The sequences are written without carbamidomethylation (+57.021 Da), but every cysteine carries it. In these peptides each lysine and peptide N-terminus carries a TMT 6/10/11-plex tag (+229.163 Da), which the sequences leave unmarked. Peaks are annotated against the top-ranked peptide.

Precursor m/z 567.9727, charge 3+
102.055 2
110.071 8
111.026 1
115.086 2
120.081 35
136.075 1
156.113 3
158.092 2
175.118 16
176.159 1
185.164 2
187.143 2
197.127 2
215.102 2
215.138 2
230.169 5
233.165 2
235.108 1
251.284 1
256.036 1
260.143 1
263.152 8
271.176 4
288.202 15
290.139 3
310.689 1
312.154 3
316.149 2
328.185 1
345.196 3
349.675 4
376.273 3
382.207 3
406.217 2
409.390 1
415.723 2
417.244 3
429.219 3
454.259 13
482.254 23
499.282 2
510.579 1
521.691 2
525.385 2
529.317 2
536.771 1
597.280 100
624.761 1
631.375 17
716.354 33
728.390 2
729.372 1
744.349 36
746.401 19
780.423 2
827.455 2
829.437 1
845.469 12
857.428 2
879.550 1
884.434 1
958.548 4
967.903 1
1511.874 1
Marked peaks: [(175.118, "y1 +R"), (288.202, "y2 +L"), (417.244, "y3 +E"), (631.375, "y5 +TL"), (746.401, "y6 +D"), (845.469, "y7 +V"), (958.548, "y8 +L"), (345.196, "b1 +D"), (482.254, "b2 +H"), (597.280, "b3 +D"), (744.349, "b4 +F"), (857.428, "b5 +L"), (429.219, "b5++"), (158.092, "y1-NH3"), (271.176, "y2-NH3"), (728.390, "y6-H2O"), (729.372, "y6-NH3"), (827.455, "y7-H2O"), (290.139, "b3-H2O++"), (454.259, "a2"), (716.354, "a4"), (829.437, "a5"), (187.143, "int(TL-CO)"), (197.127, "int(TL-H2O)"), (215.102, "int(VD)"), (215.138, "int(TL)"), (316.149, "int(VDT)"), (328.185, "int(LVD)"), (102.055, "imm. E"), (110.071, "imm. H"), (120.081, "imm. F"), (230.169, "intact tag")]
ID: DHDFLVDTLELR
Probability correct: 0.99
Molecular formula: C73[13C]4H121N18[15N]O24
Mass error: +1.5 ppm
Matched intensity: 86%
Bonds covered: 10 of 11
Measured neutral mass: 1700.896 Da
Order not fixed by the main ion series: T8-L9

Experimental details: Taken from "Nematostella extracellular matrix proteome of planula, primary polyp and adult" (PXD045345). This one is from Nematostella vectensis. Sample conditions: material: decellularized mesoglea (extracellular matrix). Proteolytic enzyme: trypsin. MS/MS acquired on Q Exactive.